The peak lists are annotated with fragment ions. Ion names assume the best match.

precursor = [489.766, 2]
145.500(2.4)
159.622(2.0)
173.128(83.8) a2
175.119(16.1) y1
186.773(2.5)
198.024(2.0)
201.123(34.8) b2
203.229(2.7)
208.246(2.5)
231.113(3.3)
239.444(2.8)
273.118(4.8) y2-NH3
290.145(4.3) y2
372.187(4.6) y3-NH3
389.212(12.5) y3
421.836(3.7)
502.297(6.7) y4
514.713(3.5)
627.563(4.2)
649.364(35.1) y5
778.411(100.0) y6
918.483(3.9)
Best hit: TVEFLVDR (0.99)
Molecular formula: C44H71N11O14
Matched intensity: 89%
Bonds covered: 6 of 7
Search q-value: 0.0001
Organism: Homo sapiens
Neutral mass: 977.517 Da

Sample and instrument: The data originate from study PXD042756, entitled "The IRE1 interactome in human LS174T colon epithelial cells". Species of origin: Homo sapiens. Experimental condition: strain: LS174T; material: colon epithelial cell line. Proteins were cut into peptides with trypsin. Mass spectrometer used: Q Exactive. Fragments with a clear isotope pattern were recalculated as singly charged ions.